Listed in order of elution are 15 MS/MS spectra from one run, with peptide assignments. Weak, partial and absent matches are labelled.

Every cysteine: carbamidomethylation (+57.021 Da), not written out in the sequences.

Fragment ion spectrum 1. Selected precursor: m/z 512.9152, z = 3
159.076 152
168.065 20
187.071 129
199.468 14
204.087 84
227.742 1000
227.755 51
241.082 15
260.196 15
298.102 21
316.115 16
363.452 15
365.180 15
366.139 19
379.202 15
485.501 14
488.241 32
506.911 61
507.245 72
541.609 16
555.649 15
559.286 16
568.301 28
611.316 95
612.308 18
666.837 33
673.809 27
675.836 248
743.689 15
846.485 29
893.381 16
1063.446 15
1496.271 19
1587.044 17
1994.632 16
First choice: GEESNSSANKCLLK
ID confidence: strong
Assigned peaks: y(2) 260.196; y(7) 846.485; y(11)^2+ 611.316; y(12)^2+ 675.836; b(2) 187.071; b(3) 316.115; y(10)-17^2+ 559.286; y(12)-18^2+ 666.837; b(3)-18 298.102; a(2) 159.076; prec-18^3+ 506.911; prec-18^3+ 13C 507.245

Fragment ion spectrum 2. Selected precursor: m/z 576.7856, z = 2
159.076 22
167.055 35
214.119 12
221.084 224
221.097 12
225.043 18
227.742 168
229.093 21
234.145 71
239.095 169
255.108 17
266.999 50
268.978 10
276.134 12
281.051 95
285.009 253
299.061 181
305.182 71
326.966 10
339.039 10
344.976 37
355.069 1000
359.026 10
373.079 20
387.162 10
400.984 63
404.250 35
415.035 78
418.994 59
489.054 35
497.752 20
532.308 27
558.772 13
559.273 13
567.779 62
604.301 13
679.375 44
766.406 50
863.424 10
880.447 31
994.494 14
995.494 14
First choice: GTNNSFQVASK
ID confidence: very strong
Assigned peaks: y(2) 234.145; y(3) 305.182; y(4) 404.250; y(5) 532.308; y(6) 679.375; y(7) 766.406; y(8) 880.447; y(9) 994.494; y(9)^2+ 497.752; b(2) 159.076; b(4) 387.162; y(8)-17 863.424; b(3)-18 255.108; prec-18^2+ 567.779; y(9) 13C 995.494

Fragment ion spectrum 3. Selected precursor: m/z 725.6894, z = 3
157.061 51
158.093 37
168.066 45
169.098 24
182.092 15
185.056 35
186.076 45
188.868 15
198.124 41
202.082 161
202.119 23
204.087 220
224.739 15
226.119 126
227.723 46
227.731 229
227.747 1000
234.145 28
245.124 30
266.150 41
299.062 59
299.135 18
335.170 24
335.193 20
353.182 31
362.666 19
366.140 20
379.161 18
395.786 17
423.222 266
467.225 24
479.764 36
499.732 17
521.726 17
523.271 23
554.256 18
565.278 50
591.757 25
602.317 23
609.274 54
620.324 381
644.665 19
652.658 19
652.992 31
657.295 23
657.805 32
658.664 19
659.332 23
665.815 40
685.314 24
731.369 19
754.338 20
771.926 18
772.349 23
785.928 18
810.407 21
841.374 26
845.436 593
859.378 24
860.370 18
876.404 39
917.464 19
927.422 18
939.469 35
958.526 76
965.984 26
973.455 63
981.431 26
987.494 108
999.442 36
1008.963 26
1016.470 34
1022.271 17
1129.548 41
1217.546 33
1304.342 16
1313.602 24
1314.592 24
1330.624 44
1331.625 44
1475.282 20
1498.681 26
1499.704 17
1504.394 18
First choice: SNPPASTSSGSSRLPQPSTTSK isolated at M+1
ID confidence: strong
Assigned peaks: y(2) 234.145; y(3) 335.193; y(5) 523.271; y(6) 620.324; y(8) 845.436; y(8)^2+ 423.222; y(9) 958.526; y(9)^2+ 479.764; b(2) 202.082; b(3) 299.135; b(5) 467.225; b(6) 554.256; y(6)-18 602.317; b(2)-17 185.056; b(4)-17 379.161; int(PPA) 266.150; int(PPAS) 353.182

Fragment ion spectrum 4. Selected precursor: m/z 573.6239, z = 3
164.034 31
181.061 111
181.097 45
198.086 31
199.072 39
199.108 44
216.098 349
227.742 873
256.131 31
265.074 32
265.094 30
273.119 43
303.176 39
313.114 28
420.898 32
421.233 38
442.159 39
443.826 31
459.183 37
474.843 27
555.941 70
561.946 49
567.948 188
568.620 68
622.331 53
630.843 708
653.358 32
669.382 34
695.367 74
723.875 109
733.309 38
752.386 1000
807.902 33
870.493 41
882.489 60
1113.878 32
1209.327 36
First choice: SQGGEPTYNVAVGRAGR
ID confidence: strong
Assigned peaks: y(3) 303.176; y(12)^2+ 630.843; y(13)^2+ 695.367; y(14)^2+ 723.875; y(15)^2+ 752.386; b(2) 216.098; b(3) 273.119; b(5) 459.183; y(7)-17 669.382; y(9)-17 882.489; y(12)-17^2+ 622.331; y(16)-17^2+ 807.902; b(2)-18 198.086; b(2)-17 199.072; b(4)-17 313.114; b(5)-17 442.159; prec-17^3+ 567.948; int(PT-18) 181.097; int(PT) 199.108

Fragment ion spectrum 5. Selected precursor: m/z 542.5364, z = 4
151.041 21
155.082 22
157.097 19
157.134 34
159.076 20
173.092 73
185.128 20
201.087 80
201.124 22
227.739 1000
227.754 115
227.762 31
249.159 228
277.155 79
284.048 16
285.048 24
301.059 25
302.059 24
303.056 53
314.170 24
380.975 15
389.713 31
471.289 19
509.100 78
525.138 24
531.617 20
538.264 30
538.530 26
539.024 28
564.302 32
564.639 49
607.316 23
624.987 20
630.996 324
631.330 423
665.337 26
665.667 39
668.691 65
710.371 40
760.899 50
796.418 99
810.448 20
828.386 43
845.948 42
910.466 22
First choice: YLAEVATGEKRATVVESSEK
ID confidence: strong
Assigned peaks: y(13)^2+ 710.371; y(14)^2+ 760.899; y(15)^2+ 796.418; y(16)^2+ 845.948; y(16)^3+ 564.302; y(17)^2+ 910.466; y(17)^3+ 607.316; y(18)^3+ 630.996; y(19)^3+ 668.691; b(2) 277.155; b(18)^3+ 631.330; y(3)-18^2+ 173.092; a(2) 249.159; int(LA-28) 157.134; int(TG) 159.076; int(LA) 185.128; int(AE) 201.087; int(TV) 201.124; int(LAE) 314.170; y(16)^3+ 13C 564.639

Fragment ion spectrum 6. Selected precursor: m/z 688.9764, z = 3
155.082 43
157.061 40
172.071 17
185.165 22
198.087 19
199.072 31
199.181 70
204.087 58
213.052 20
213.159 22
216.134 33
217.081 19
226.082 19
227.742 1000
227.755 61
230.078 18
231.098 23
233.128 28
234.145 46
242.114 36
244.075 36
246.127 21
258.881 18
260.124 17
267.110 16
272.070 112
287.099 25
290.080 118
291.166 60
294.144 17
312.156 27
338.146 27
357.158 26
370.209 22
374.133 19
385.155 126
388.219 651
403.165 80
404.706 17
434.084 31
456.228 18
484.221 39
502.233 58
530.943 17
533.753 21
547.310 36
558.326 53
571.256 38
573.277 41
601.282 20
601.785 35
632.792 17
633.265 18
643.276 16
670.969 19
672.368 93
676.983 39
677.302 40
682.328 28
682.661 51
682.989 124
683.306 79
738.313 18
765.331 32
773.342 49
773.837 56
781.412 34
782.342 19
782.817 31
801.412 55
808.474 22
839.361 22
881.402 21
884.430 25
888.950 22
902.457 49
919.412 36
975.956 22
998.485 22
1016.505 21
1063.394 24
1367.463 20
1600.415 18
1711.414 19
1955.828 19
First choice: ECLVSSSGNDNTENGLPGSK
ID confidence: very strong
Assigned peaks: y(2) 234.145; y(3) 291.166; y(4) 388.219; y(6) 558.326; y(7) 672.368; y(8) 801.412; y(9) 902.457; y(10) 1016.505; y(16)^2+ 782.342; b(2) 290.080; b(3) 403.165; b(4) 502.233; y(2)-18 216.134; y(4)-18 370.209; y(10)-18 998.485; y(16)-18^2+ 773.342; y(16)-17^2+ 773.837; b(2)-18 272.070; b(3)-18 385.155; b(4)-18 484.221; b(5)-18 571.256; prec-17^3+ 683.306; int(PG) 155.082; int(GN) 172.071; int(LV-28) 185.165; int(LV) 213.159; int(ND) 230.078; int(TE) 231.098; int(PGS) 242.114; int(GND) 287.099; int(SGND) 374.133

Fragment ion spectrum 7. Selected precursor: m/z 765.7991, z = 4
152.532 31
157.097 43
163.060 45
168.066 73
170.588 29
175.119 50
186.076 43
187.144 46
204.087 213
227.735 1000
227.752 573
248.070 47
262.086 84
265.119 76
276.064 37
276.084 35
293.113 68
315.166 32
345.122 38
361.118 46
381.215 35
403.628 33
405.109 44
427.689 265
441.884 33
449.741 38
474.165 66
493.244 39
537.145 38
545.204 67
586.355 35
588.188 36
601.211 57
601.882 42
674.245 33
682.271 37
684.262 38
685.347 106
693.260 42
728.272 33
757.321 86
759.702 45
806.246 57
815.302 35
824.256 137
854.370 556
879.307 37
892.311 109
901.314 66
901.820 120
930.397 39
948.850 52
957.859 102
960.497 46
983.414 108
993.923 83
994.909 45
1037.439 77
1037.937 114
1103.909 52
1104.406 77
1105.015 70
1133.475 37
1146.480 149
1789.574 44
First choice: CTCDETGYSGATCHNSIYEPSCEAYK
ID confidence: strong
Assigned peaks: y(3) 381.215; y(6) 757.321; y(7) 854.370; y(7)^2+ 427.689; y(8) 983.414; y(9) 1146.480; y(17)^2+ 993.923; y(18)^2+ 1037.439; b(2) 262.086; b(4) 537.145; b(7) 824.256; b(16)^2+ 901.314; b(17)^2+ 957.859; b(19)^2+ 1103.909; b(7)-18 806.246; b(16)-18^2+ 892.311; b(17)-18^2+ 948.850; int(NSI) 315.166; int(PSC) 345.122; int(CEA) 361.118; int(CDE) 405.109; int(EPSC) 474.165; int(PSCEA) 545.204; b(16)^2+ 13C 901.820; y(18)^2+ 13C 1037.937; b(19)^2+ 13C 1104.406

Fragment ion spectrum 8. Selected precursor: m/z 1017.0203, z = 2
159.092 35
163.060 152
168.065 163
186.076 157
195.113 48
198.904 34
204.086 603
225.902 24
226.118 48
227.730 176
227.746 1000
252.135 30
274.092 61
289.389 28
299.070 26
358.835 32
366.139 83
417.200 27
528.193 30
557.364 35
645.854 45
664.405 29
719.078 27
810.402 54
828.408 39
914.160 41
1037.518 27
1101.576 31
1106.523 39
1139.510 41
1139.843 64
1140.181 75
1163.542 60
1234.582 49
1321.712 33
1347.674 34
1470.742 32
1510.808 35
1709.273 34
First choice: SGSIVELLAGGGSSCSPVLSR
ID confidence: weak
Other candidates: SGSIVELIAGGGSSCSPVLSR, very weak
Leucine and isoleucine cannot be told apart here.
Assigned peaks under the best match: y(11) 1106.523; y(12) 1163.542; y(13) 1234.582; y(14) 1347.674

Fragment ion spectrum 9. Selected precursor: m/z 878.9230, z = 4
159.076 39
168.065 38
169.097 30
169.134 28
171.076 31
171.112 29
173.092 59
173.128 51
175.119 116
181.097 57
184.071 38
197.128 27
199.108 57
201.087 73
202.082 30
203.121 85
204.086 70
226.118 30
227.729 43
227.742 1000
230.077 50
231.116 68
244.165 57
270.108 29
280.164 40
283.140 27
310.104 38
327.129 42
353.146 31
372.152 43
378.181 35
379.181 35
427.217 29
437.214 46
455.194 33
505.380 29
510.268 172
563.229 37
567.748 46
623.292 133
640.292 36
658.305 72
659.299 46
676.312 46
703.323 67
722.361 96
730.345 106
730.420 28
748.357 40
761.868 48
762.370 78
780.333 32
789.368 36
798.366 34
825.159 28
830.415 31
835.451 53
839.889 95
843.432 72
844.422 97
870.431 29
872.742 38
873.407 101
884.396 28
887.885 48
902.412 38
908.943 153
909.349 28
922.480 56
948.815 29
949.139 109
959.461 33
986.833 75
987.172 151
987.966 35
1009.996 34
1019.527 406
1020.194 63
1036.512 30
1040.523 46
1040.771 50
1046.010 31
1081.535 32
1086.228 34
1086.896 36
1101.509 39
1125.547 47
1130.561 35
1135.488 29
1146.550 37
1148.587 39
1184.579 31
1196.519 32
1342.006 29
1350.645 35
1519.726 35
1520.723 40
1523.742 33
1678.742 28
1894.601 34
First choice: AESTSSISSTNSLSAATTPTVENEQPSLVWFDR
ID confidence: strong
Assigned peaks: y(1) 175.119; y(3) 437.214; y(4) 623.292; y(5) 722.361; y(6) 835.451; y(7) 922.480; y(8) 1019.527; y(8)^2+ 510.268; y(12) 1519.726; y(15)^2+ 908.943; y(16)^2+ 959.461; y(17)^2+ 1009.996; b(2) 201.087; b(6) 563.229; b(7) 676.312; y(9)-17 1130.561; y(18)-18^2+ 1036.512; b(3)-18 270.108; b(7)-18 658.305; a(2) 173.092; int(NEQ) 372.152; int(PTVE) 427.217; y(12) 13C 1520.723

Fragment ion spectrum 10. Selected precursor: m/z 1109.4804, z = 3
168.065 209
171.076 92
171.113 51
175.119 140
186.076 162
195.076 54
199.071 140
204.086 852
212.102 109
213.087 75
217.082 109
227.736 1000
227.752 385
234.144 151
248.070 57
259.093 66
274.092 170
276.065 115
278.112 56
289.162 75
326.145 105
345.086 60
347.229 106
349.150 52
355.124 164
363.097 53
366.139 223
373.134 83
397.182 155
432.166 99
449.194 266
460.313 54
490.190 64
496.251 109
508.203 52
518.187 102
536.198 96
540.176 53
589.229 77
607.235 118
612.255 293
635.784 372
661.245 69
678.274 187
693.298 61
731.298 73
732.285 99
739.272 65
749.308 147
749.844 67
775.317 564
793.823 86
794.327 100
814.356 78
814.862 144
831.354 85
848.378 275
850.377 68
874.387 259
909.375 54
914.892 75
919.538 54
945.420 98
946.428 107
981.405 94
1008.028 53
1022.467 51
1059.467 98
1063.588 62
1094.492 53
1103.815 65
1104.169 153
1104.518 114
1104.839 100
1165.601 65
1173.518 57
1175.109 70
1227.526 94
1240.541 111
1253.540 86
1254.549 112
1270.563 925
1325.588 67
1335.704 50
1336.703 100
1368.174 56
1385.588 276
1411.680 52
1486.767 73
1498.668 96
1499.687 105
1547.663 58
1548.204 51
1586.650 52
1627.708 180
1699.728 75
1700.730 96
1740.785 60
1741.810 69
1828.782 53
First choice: EENYAAAVDCYTQAIELDPNNAVYYCNR
ID confidence: very strong
Assigned peaks: y(1) 175.119; y(2) 289.162; y(3) 449.194; y(4) 612.255; y(5) 775.317; y(6) 874.387; y(7) 945.420; y(8) 1059.467; y(9) 1173.518; y(10) 1270.563; y(10)^2+ 635.784; y(11) 1385.588; y(11)^2+ 693.298; y(12) 1498.668; y(12)^2+ 749.844; y(13) 1627.708; y(13)^2+ 814.356; y(14) 1740.785; b(2) 259.093; b(3) 373.134; b(4) 536.198; b(5) 607.235; b(6) 678.274; b(7) 749.308; b(8) 848.378; b(14) 1586.650; b(15) 1699.728; b(16) 1828.782; y(3)-17 432.166; y(10)-17 1253.540; b(3)-18 355.124; b(4)-18 518.187; b(5)-18 589.229; b(6)-17 661.245; b(7)-18 731.298; b(7)-17 732.285; b(8)-17 831.354; a(4) 508.203; prec-17^3+ 1103.815; int(AV) 171.113; int(PN) 212.102; int(DP) 213.087; int(DC-28) 248.070; int(DC) 276.065; int(NY) 278.112; int(PNN) 326.145; int(NYA) 349.150; int(PNNA) 397.182; int(PNNAV) 496.251; int(DCYT) 540.176; y(13)^2+ 13C 814.862; y(7) 13C 946.428; y(10)-17 13C 1254.549; b(15) 13C 1700.730

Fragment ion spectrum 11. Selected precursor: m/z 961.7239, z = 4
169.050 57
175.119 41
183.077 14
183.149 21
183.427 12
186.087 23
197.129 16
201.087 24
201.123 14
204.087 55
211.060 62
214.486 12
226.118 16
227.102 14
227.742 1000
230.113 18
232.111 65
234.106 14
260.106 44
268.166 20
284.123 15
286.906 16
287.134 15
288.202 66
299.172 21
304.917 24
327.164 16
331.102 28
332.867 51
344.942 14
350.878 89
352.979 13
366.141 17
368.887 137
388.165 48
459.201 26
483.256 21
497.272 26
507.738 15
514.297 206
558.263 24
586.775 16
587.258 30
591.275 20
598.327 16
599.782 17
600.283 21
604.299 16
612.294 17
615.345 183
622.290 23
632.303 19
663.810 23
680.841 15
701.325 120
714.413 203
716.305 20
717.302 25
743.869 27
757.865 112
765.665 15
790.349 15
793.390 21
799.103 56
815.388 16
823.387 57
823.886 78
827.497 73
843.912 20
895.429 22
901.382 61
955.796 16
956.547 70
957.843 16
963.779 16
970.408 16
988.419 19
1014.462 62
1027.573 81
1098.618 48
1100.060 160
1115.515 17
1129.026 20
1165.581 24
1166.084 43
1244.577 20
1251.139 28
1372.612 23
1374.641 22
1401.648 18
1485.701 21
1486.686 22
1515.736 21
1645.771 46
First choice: CVQAQEGQLTTQGLMPLGSQESSDSLAAEIVTPEIR
ID confidence: very strong
Assigned peaks: y(1) 175.119; y(2) 288.202; y(4) 514.297; y(5) 615.345; y(6) 714.413; y(7) 827.497; y(8) 956.547; y(9) 1027.573; y(10) 1098.618; y(21)^2+ 1100.060; y(22)^2+ 1165.581; b(2) 260.106; b(3) 388.165; b(4) 459.201; b(5) 587.258; b(6) 716.305; b(8) 901.382; b(9) 1014.462; b(10) 1115.515; b(13) 1401.648; b(15) 1645.771; y(4)-17 497.272; y(5)-18^2+ 299.172; a(2) 232.111; int(PLG) 268.166; int(TQG) 287.134; int(PLGSQ) 483.256; int(PLGSQE) 612.294; y(22)^2+ 13C 1166.084

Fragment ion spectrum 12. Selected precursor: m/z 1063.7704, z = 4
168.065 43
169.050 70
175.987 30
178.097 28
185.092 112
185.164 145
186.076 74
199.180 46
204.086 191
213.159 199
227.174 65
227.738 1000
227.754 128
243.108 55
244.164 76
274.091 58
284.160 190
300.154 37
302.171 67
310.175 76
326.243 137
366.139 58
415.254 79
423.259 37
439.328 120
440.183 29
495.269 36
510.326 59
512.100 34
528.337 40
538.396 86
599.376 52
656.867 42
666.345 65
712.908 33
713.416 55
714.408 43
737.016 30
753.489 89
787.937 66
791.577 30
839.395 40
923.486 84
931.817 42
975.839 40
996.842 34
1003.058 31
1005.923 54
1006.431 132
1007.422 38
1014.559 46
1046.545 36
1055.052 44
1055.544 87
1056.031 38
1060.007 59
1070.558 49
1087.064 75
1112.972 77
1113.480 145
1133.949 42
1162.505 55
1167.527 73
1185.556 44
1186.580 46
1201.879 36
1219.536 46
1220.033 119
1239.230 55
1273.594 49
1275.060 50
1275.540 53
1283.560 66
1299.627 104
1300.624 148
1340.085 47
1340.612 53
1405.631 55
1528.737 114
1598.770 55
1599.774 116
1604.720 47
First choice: VIILVNTPTQYSIMIQNVDVYDEGPYTCSVQTDNHPK
ID confidence: strong
Assigned peaks: y(2) 244.164; y(4) 495.269; y(7) 839.395; y(17)^2+ 1005.923; y(19)^2+ 1112.972; y(20)^2+ 1162.505; y(21)^2+ 1219.536; y(22)^2+ 1283.560; y(23)^2+ 1340.085; y(24)^2+ 1405.631; b(2) 213.159; b(3) 326.243; b(4) 439.328; b(5) 538.396; b(7) 753.489; y(10)-18 1167.527; y(22)-17^2+ 1275.060; a(2) 185.164; int(TPT) 300.154; y(19)^2+ 13C 1113.480; y(21)^2+ 13C 1220.033
Probably mixed in: TTVLLADINDFGTVNEIYK, charge 2, m/z 1063.55; its peaks: b(3) 302.171; y(2) 310.175; b(4) 415.254; y(3) 423.259; b(5) 528.337; b(6) 599.376; y(5) 666.345; y(8) 923.486; y(11) 1299.627; y(14) 1598.770

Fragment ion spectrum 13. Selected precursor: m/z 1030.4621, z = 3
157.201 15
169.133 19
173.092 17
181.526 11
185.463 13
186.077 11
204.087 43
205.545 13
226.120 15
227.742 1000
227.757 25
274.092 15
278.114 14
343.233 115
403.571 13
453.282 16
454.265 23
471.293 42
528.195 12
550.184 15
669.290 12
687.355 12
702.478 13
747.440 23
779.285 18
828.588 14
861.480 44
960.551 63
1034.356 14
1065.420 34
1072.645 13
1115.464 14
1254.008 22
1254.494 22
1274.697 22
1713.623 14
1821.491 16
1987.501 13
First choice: SSMDEGTAGSEAMATEEMSNLVNYIQPVK
ID confidence: strong
Assigned peaks: y(3) 343.233; y(4) 471.293; y(6) 747.440; y(7) 861.480; y(8) 960.551; y(11) 1274.697; b(5) 550.184; b(8) 779.285; y(4)-18 453.282; y(4)-17 454.265; a(3) 278.114

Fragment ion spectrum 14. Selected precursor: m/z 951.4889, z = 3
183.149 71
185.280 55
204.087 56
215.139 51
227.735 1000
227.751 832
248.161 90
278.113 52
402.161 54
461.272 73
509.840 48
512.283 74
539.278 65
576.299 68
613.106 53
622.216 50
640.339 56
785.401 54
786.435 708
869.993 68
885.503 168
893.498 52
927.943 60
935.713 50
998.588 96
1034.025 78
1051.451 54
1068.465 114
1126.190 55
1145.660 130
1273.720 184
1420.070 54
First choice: YNTDAMTTAVALNNVQFLVPIDGGVTK
ID confidence: strong
Assigned peaks: y(2) 248.161; y(5) 461.272; y(6) 576.299; y(8) 786.435; y(9) 885.503; y(10) 998.588; y(11) 1145.660; y(12) 1273.720; b(2) 278.113; b(10) 1068.465; int(NTDA) 402.161; int(PIDGGV) 539.278

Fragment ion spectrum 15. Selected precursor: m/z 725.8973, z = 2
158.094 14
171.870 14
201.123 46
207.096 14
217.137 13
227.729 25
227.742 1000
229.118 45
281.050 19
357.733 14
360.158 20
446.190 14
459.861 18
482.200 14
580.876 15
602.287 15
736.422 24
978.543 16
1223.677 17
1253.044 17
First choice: VEMLEIIEAIYK
ID confidence: strong
Assigned peaks: y(6) 736.422; y(8) 978.543; b(2) 229.118; b(3) 360.158; b(5) 602.287; a(2) 201.123

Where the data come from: Protein cleavage by trypsin. For these spectra the fragmentation method was HCD.